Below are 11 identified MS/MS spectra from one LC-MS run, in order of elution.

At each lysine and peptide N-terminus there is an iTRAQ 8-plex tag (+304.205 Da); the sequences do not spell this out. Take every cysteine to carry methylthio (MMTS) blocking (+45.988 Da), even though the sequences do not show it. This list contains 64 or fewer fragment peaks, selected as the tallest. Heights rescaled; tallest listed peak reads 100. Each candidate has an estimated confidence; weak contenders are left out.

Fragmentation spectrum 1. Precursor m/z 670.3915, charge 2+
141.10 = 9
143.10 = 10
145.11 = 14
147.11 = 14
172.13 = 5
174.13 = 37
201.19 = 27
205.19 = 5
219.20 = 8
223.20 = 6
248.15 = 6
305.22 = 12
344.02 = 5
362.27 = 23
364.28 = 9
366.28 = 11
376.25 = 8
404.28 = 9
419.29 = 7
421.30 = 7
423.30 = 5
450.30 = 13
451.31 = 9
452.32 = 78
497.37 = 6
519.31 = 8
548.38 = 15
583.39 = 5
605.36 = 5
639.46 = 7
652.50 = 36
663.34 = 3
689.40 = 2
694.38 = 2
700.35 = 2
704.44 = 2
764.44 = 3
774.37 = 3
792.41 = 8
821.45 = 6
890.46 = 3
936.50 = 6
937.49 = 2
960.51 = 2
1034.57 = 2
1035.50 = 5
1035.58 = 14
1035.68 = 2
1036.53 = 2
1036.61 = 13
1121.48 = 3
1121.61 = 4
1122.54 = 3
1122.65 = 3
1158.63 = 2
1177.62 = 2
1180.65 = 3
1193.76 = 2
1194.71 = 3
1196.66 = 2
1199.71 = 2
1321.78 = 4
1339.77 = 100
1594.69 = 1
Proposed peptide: VDGSEPK
Chance of being right: 0.90
Not ruled out: none in contention
Calculated monoisotopic mass: 1338.7605 Da | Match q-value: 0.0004 | Protein match: Lysine--tRNA ligase (KARS1, Q15046) | Protein positions: 11-17 | Precursor neutral mass: 1338.768 Da
Assignments: 404.28 = b1 | 451.31 = y1 | 519.31 = b2 | 548.38 = y2 | 764.44 = y4 | 792.41 = b5 | 821.45 = y5 | 936.50 = y6 | 1339.77 = precursor

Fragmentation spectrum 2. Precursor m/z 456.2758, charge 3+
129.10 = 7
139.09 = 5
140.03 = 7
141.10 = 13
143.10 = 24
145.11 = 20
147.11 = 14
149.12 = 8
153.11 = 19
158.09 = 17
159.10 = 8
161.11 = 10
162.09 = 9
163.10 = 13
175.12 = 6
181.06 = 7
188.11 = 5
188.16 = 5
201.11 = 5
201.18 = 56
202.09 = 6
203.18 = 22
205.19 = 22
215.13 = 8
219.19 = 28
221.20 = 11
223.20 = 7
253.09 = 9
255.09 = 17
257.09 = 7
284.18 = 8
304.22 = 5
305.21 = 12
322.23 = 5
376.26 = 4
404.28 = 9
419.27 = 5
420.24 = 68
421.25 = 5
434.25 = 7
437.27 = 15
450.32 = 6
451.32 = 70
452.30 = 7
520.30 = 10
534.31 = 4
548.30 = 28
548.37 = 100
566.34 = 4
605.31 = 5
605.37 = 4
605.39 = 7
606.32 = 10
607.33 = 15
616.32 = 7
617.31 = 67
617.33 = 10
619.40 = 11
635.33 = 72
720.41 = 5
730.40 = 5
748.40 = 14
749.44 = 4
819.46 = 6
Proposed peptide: DQSIAPK
Chance of being right: 0.99
Not ruled out: none in contention
Calculated monoisotopic mass: 1365.8077 Da | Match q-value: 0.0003 | Protein match: Dolichyl-diphosphooligosaccharide--protein glycosyltransferase subunit 2 (RPN2, P04844) | Protein positions: 386-392 | Precursor neutral mass: 1365.806 Da
Assignments: 305.21 = cleaved tag | 420.24 = b1 | 451.32 = y1 | 520.30 = a2 | 548.30 = b2 | 548.37 = y2 | 607.33 = a3 | 617.31 = b3-H2O | 619.40 = y3 | 635.33 = b3 | 730.40 = b4-H2O | 748.40 = b4 | 819.46 = b5

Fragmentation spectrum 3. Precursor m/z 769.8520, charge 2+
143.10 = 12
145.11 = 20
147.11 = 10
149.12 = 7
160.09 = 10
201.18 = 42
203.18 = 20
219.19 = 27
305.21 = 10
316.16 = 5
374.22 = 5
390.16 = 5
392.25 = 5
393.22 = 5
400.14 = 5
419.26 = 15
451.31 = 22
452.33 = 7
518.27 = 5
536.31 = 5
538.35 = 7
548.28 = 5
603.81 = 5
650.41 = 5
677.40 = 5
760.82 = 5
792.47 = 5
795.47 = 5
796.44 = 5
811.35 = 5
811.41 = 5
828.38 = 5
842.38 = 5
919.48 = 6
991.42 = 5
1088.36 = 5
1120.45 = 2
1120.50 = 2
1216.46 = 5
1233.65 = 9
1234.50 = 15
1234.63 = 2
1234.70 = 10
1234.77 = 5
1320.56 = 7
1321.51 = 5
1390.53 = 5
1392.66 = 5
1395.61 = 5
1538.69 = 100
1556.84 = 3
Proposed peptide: NECNQCK
Chance of being right: 0.90
Not ruled out: none in contention
Calculated monoisotopic mass: 1537.6971 Da | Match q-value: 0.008 | Protein match: RNA-binding protein FUS (FUS, P35637) | Protein positions: 442-448 | Precursor neutral mass: 1537.689 Da
Assignments: 419.26 = b1 | 451.31 = y1 | 811.35 = b4 | 991.42 = y5 | 1120.45 = y6

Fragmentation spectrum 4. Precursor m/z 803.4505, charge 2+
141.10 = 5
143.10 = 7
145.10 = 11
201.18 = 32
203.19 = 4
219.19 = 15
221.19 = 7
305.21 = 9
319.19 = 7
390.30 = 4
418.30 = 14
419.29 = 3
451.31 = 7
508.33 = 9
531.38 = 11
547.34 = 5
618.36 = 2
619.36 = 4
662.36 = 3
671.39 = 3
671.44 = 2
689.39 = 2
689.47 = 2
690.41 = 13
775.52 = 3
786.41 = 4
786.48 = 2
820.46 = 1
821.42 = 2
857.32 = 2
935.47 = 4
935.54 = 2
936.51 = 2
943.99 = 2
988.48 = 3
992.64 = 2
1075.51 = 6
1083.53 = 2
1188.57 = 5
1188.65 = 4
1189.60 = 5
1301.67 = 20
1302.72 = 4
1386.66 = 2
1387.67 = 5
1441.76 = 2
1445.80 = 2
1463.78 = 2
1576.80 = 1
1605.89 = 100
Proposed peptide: ILSSDDYGK
Chance of being right: 0.90
Not ruled out: none in contention
Calculated monoisotopic mass: 1604.8871 Da | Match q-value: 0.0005 | Protein match: Spectrin beta chain, non-erythrocytic 1 (SPTBN1, Q01082) | Protein positions: 660-668 | Precursor neutral mass: 1604.886 Da
Assignments: 390.30 = a1 | 418.30 = b1 | 451.31 = y1 | 508.33 = y2 | 531.38 = b2 | 671.39 = y3 | 786.41 = y4 | 820.46 = b5 | 935.47 = b6 | 988.48 = y6 | 1075.51 = y7

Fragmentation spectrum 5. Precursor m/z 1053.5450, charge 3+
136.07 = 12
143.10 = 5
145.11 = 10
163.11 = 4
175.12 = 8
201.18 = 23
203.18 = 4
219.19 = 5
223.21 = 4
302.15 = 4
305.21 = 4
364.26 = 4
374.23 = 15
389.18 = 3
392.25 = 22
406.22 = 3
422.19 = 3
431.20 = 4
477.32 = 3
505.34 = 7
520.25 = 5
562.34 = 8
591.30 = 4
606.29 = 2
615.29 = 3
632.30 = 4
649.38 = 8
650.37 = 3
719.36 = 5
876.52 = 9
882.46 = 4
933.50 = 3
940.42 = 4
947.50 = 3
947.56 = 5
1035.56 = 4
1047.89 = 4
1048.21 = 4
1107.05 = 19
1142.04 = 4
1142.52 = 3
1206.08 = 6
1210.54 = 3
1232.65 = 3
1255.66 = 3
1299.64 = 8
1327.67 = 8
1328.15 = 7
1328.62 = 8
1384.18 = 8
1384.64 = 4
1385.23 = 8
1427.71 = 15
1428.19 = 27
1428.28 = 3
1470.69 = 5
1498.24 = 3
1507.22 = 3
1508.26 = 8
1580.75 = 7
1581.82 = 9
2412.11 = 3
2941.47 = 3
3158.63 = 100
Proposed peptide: SLGSVQAPSYGARPVSSAASVYAGAGGSGSR
Chance of being right: 0.90
Not ruled out: none in contention
Calculated monoisotopic mass: 3157.6059 Da | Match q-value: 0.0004 | Protein match: Keratin, type I cytoskeletal 18 (KRT18, P05783) | Protein positions: 15-45 | Precursor neutral mass: 3157.613 Da
Assignments: 136.07 = imm(Y) | 175.12 = y1 | 302.15 = y3-NH3 | 305.21 = cleaved tag | 389.18 = y4-NH3 | 392.25 = b1 | 477.32 = a2 | 505.34 = b2 | 520.25 = y6 | 562.34 = b3 | 649.38 = b4 | 876.52 = b6 | 947.56 = b7 | 1142.04 = y25 2+ | 1206.08 = y26 2+ | 1327.67 = y29 2+ | 1384.18 = y30 2+ | 1384.64 = y16 | 1580.75 = y18

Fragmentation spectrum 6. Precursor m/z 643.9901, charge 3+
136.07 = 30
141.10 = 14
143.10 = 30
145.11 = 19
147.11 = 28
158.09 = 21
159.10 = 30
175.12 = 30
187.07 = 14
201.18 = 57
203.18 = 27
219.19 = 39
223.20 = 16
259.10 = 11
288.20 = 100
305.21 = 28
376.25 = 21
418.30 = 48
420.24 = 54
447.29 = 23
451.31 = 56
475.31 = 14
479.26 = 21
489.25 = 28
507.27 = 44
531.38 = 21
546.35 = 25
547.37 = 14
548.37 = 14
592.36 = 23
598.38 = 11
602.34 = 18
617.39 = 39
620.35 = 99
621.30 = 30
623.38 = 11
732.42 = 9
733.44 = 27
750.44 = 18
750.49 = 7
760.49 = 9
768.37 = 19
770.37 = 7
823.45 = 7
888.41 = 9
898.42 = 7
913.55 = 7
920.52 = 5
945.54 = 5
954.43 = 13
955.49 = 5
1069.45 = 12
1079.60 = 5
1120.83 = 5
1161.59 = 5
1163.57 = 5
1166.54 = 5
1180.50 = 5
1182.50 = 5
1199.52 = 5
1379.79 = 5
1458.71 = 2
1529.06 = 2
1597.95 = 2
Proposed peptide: DSLLQDGEFSMDLR
Chance of being right: 0.99
Not ruled out: none in contention
Calculated monoisotopic mass: 1928.9456 Da | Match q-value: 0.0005 | Protein match: Profilin-1 (PFN1, P07737) | Protein positions: 76-89 | Precursor neutral mass: 1928.948 Da
Assignments: 158.09 = y1-NH3 | 175.12 = y1 | 288.20 = y2 | 420.24 = b1 | 489.25 = b2-H2O | 507.27 = b2 | 592.36 = a3 | 602.34 = b3-H2O | 620.35 = b3 | 621.30 = y5 | 733.44 = b4 | 768.37 = y6 | 954.43 = y8 | 1069.45 = y9 | 1180.50 = y10-NH3

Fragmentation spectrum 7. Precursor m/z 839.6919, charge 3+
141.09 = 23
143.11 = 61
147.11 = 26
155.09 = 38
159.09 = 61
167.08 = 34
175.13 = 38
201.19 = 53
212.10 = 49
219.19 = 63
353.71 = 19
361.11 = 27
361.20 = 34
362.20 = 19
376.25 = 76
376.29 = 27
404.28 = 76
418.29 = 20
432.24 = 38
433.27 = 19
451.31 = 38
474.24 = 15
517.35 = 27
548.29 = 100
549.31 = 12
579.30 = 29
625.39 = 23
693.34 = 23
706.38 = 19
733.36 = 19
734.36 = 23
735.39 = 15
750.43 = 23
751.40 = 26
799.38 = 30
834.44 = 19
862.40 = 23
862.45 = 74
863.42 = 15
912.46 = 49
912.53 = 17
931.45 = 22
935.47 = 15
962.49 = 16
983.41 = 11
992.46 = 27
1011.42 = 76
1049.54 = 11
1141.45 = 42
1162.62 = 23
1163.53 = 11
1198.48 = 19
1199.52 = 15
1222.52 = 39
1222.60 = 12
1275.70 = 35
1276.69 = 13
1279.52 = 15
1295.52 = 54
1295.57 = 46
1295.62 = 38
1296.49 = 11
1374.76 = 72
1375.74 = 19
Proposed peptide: AGDWQCPNPGCGNQNFAWR
Chance of being right: 0.99
Not ruled out: none in contention
Calculated monoisotopic mass: 2516.0549 Da | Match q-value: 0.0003 | Protein match: RNA-binding protein EWS (EWSR1, Q01844) | Protein positions: 519-537 | Precursor neutral mass: 2516.054 Da
Assignments: 159.09 = imm(W) | 376.25 = b1 | 432.24 = y3 | 433.27 = b2 | 548.29 = b3 | 579.30 = y4 | 693.34 = y5 | 992.46 = y8 | 1011.42 = b6 | 1141.45 = y9 | 1198.48 = y10 | 1222.52 = b8 | 1295.52 = y11

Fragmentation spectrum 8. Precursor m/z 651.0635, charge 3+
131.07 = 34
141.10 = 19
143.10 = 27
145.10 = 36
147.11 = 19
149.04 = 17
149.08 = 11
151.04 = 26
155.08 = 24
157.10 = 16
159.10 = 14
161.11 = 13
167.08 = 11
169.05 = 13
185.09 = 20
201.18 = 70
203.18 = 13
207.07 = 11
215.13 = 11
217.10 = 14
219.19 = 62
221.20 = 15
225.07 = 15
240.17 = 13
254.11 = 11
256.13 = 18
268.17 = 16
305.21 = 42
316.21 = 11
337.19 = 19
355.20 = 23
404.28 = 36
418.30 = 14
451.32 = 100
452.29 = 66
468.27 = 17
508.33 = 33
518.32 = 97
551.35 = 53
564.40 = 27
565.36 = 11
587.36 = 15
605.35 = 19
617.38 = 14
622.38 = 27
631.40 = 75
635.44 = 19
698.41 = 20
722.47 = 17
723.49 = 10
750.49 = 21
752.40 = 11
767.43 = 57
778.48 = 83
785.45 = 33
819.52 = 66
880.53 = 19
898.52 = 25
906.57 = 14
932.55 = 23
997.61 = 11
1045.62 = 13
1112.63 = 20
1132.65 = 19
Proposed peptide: VNLFPGLSPSALK
Chance of being right: 0.99
Not ruled out: none in contention
Calculated monoisotopic mass: 1950.1764 Da | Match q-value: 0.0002 | Protein match: 182 kDa tankyrase-1-binding protein (TNKS1BP1, Q9C0C2) | Protein positions: 1645-1657 | Precursor neutral mass: 1950.169 Da
Assignments: 256.13 = internal-PSA | 268.17 = internal-PGL | 305.21 = cleaved tag | 404.28 = b1 | 451.32 = y1 | 518.32 = b2 | 564.40 = y2 | 587.36 = y9 2+ | 631.40 = b3 | 635.44 = y3 | 722.47 = y4 | 778.48 = b4 | 819.52 = y5 | 906.57 = y6 | 932.55 = b6 | 1045.62 = b7 | 1132.65 = b8

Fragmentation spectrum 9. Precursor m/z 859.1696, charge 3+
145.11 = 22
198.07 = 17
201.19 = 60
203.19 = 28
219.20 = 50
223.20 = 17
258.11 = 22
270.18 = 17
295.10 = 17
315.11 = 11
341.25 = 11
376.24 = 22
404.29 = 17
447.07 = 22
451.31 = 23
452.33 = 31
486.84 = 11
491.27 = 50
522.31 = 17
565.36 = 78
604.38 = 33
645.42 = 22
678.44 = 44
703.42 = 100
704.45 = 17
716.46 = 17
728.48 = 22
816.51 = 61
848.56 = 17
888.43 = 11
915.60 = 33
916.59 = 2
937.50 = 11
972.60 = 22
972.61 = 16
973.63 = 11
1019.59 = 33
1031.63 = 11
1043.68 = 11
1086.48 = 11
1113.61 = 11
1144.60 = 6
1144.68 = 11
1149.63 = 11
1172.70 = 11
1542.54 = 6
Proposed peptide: ADLVIVGAEGVVENGGIINK
Chance of being right: 0.90
Not ruled out: none in contention
Calculated monoisotopic mass: 2574.4842 Da | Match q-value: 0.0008 | Protein match: Translation initiation factor eIF2B subunit alpha (EIF2B1, Q14232) | Protein positions: 190-209 | Precursor neutral mass: 2574.487 Da
Assignments: 258.11 = internal-GAE | 491.27 = b2 | 565.36 = y2 | 678.44 = y3 | 703.42 = b4 | 816.51 = b5 | 848.56 = y5 | 915.60 = b6 | 972.60 = b7 | 1144.68 = a9 | 1172.70 = b9

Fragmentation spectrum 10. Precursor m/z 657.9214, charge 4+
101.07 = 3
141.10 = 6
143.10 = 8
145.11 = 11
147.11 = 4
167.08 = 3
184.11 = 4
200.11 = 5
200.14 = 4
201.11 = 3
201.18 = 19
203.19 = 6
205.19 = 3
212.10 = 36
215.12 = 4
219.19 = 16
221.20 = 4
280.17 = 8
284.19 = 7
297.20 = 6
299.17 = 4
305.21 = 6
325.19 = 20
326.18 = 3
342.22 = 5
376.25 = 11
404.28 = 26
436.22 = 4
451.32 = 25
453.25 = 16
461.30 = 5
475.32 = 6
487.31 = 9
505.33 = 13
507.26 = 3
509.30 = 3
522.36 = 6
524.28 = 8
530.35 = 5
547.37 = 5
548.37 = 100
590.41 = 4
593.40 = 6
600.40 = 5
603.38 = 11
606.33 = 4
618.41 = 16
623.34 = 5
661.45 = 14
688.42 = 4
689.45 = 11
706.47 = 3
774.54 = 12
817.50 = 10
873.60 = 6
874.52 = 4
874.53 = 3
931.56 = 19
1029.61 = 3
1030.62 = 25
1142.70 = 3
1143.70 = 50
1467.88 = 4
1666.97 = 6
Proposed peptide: LGQASLGVIKVISGFVK
Chance of being right: 0.90
Not ruled out: none in contention
Calculated monoisotopic mass: 2627.6506 Da | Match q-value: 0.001 | Protein match: Nucleolar complex protein 3 homolog (NOC3L, Q8WTT2) | Protein positions: 394-410 | Precursor neutral mass: 2627.656 Da
Assignments: 101.07 = imm(Q) | 451.32 = y1 | 475.32 = b2 | 603.38 = b3 | 874.53 = b6 | 931.56 = b7 | 1030.62 = b8 | 1143.70 = b9

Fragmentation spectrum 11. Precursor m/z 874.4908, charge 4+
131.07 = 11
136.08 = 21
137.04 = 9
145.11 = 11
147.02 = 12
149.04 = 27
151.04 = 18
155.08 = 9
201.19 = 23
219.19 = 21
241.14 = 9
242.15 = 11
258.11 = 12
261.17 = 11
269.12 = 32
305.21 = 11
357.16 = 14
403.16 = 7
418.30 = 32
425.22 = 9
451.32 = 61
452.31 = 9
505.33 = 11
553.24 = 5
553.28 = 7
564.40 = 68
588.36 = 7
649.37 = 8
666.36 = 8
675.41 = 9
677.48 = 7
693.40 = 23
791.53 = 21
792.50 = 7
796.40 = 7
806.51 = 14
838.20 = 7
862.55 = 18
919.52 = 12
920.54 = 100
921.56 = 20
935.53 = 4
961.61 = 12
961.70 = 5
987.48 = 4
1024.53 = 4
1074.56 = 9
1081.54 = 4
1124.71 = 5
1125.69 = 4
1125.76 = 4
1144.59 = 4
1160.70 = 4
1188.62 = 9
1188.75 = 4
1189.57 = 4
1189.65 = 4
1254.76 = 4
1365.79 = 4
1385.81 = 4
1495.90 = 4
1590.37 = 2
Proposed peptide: ISTSLNPGNPVNNQIFLQEYVANLLK
Chance of being right: 0.90
Not ruled out: none in contention
Calculated monoisotopic mass: 3493.9394 Da | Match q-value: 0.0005 | Protein match: Exportin-1 (XPO1, O14980) | Protein positions: 958-983 | Precursor neutral mass: 3493.934 Da
Assignments: 136.08 = imm(Y) | 155.08 = internal-PG | 242.15 = internal-QI | 258.11 = internal-QE | 269.12 = internal-NPG | 305.21 = cleaved tag | 418.30 = b1 | 451.32 = y1 | 505.33 = b2 | 564.40 = y2 | 588.36 = b3-H2O | 666.36 = internal-PVNNQI | 677.48 = y3 | 693.40 = b4 | 791.53 = y4 | 862.55 = y5 | 920.54 = b6 | 1124.71 = y7

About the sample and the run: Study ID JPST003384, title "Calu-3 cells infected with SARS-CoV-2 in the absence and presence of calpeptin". In terms of species, the sample is from Homo sapiens. Recorded for this sample: strain: Calu-3; material: cells. Digested with trypsin. Analysis was carried out on TripleTOF 5600.